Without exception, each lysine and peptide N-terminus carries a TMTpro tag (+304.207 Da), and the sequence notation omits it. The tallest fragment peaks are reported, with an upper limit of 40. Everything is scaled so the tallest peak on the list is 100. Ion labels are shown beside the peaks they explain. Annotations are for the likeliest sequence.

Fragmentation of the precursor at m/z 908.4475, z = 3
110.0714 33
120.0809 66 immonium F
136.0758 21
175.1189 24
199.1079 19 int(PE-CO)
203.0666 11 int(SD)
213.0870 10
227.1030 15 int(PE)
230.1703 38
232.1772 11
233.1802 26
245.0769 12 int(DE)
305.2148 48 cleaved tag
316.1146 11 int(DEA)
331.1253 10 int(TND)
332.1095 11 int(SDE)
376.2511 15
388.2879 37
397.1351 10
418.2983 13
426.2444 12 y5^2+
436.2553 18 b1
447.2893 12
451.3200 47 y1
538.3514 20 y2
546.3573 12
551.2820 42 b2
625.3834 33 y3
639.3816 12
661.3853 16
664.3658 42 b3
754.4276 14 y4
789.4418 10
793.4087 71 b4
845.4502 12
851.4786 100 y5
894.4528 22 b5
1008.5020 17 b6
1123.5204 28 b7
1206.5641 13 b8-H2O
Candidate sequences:
1. MDIETNDTFSDEAVPESSK | firm
PTMs: only the fixed ones | Chemical formula: C103[13C]14H185N23[15N]4O44S | Monoisotopic mass: 2722.3141 Da | Error: +2.4 ppm | Share of listed intensity explained: 69% | Bond coverage: 12 of 18 | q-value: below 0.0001 | Species: Homo sapiens | Order taken from the database: T8-V14

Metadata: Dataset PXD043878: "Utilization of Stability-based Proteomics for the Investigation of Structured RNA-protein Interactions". This one is from Homo sapiens. The sample: strain: LNCaP; material: nuclear lysate. The proteins underwent trypsin digestion. Instrument used: Orbitrap Exploris 480. Fragmentation used: HCD.